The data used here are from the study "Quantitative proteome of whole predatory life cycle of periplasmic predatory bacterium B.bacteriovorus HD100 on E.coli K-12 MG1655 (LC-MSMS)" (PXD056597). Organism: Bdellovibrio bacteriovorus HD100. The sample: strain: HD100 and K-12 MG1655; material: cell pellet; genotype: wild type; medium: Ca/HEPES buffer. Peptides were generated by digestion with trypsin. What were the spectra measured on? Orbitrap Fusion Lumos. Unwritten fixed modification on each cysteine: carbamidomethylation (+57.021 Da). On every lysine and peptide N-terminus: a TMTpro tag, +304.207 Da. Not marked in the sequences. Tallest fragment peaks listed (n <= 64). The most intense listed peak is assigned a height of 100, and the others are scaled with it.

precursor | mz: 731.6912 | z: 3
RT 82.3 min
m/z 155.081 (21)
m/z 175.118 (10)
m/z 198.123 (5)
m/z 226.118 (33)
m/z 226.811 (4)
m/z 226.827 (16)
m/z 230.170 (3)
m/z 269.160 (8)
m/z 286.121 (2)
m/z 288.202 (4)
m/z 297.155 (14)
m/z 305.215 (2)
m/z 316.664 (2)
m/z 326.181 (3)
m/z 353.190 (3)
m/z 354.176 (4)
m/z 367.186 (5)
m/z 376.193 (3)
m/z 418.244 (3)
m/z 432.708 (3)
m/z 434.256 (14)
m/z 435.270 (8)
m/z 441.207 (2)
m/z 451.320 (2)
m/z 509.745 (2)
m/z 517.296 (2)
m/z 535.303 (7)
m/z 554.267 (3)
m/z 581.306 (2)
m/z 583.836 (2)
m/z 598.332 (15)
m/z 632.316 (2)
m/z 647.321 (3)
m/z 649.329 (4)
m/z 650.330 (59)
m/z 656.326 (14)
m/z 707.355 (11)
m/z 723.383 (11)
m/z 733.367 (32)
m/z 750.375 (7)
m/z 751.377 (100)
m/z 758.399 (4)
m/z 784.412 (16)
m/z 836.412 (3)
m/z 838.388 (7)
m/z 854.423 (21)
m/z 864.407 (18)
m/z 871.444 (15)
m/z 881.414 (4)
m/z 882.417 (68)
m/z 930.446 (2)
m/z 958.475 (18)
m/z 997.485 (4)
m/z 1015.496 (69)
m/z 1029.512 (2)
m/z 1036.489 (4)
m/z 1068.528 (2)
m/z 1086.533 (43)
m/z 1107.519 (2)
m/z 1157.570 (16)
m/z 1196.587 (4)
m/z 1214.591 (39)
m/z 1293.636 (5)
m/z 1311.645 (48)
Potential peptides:
1. ETDTMPGAAGSSWYFLR [0.99]
PTMs: only the fixed ones | Elemental formula: C92[13C]7H146N22[15N]2O30S | Calculated monoisotopic mass: 2192.0533 Da | Precursor mass error: -0.7 ppm | Matched intensity: 88% | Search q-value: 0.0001 | Taxon: Bdellovibrio bacteriovorus | Measured neutral mass: 2192.052 Da | Order not shown by the fragments: none
What each peak is: PG internal (155.081); y1 (175.118); PGA internal (226.118); MPG internal (286.121); y2 (288.202); PGAA internal (297.155); intact tag (305.215); PGAAG internal (354.176); y3-NH3 (418.244); b1 (434.256); y3 (435.270); PGAAGS internal (441.207); b2-H2O (517.296); b2 (535.303); y4-NH3 (581.306); y4 (598.332); b3-H2O (632.316); y12-H2O++ (647.321); b3 (650.330); y12++ (656.326); a4 (723.383); b4-H2O (733.367); b4 (751.377); y5 (784.412); y6-NH3 (854.423); b5-H2O (864.407); y6 (871.444); b5 (882.417); y7 (958.475); y8-H2O (997.485); y8 (1015.496); b7 (1036.489); y9-H2O (1068.528); y9 (1086.533); b8 (1107.519); y10 (1157.570); y11-H2O (1196.587); y11 (1214.591); y12-H2O (1293.636); y12 (1311.645)